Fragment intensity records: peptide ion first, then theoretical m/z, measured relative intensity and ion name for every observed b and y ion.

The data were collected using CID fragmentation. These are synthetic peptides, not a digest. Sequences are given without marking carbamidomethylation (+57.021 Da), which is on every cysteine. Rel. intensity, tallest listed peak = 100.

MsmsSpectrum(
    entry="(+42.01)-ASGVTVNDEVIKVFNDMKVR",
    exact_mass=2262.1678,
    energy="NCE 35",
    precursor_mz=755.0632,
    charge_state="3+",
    mz=np.array([258.108, 357.177, 458.225, 533.323, 568.816, 625.358, 674.892, 739.413, 762.393, 796.927, 853.948, 903.483, 909.461, 954.006, 1003.541, 1008.530, 1032.051, 1075.567]),
    intensity=np.array([4, 3, 2, 2, 1, 1, 1, 4, 1, 3, 14, 25, 2, 100, 8, 1, 7, 3]),
    ion=["b3", "b4", "b5", "y4", "y9^2+", "y10^2+", "y11^2+", "y12^2+", "y6", "y13^2+", "y14^2+", "y15^2+", "y7", "y16^2+", "y17^2+", "y8", "y18^2+", "y19^2+"]
)

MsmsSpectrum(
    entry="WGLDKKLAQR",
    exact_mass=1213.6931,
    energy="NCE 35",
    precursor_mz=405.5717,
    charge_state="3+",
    mz=np.array([175.119, 187.611, 244.108, 303.178, 308.200, 357.192, 364.708, 372.248, 374.215, 421.250, 429.761, 456.769, 472.219, 486.303, 487.299, 514.814, 520.798, 600.314, 615.394, 728.409]),
    intensity=np.array([3, 3, 13, 7, 6, 2, 3, 38, 19, 2, 5, 1, 18, 13, 20, 65, 100, 1, 4, 1]),
    ion=["y1", "y3^2+", "b2", "y2", "y5^2+", "b3", "b6^2+", "y6^2+", "y3", "b7^2+", "y7^2+", "b8^2+", "b4", "y8^2+", "y4", "y9^2+", "b9^2+", "b5", "y5", "b6"]
)

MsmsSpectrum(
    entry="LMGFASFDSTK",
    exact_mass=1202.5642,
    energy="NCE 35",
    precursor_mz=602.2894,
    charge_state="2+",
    mz=np.array([245.132, 302.153, 335.193, 449.222, 450.219, 480.227, 520.259, 545.747, 684.320, 754.359, 755.357, 869.386, 902.425, 959.447, 1090.487]),
    intensity=np.array([19, 7, 5, 9, 6, 3, 9, 13, 34, 2, 56, 4, 12, 100, 6]),
    ion=["b2", "b3", "y3", "b4", "y4", "y9^2+", "b5", "y10^2+", "y6", "b7", "y7", "b8", "y8", "y9", "y10"]
)

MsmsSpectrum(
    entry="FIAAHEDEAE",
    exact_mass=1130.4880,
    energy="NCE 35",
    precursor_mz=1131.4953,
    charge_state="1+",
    mz=np.array([540.293, 669.336, 729.269, 784.362, 800.306, 871.343, 913.405, 984.427]),
    intensity=np.array([10, 19, 24, 31, 19, 26, 60, 100]),
    ion=["b5", "b6", "y6", "b7", "y7", "y8", "b8", "y9"]
)